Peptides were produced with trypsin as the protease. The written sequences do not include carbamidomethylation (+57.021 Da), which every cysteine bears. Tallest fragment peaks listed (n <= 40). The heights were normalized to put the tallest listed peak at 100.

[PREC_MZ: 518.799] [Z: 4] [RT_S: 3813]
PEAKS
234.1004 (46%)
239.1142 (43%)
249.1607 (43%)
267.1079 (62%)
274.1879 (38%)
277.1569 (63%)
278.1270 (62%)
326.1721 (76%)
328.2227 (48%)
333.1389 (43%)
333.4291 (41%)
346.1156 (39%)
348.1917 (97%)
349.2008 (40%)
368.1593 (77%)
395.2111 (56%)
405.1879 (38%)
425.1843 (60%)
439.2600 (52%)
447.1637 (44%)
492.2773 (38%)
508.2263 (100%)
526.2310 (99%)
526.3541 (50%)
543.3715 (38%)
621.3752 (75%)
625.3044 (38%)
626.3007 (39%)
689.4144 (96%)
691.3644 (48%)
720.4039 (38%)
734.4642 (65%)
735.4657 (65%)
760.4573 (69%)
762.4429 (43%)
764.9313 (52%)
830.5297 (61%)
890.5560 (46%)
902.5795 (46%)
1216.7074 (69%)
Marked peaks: 543.37: y4; 890.56: y7; 764.93: y13++; 277.16: b2; 348.19: b3; 689.41: y5-NH3; 1216.71: y10-NH3; 249.16: a2; 328.22: TLL internal
First choice: IYAPVGTHETLLAYLVRR - fairly confident, 90%
Modified residues: none | Elemental formula: C96H154N26O25 | Matched intensity: 25% | Backbone bonds with an ion: 5 of 17 | Neutral mass: 2071.167 Da | Order not shown by the fragments: I1-Y2, P4-V5, G6-L11, L12-Y14, L15-R18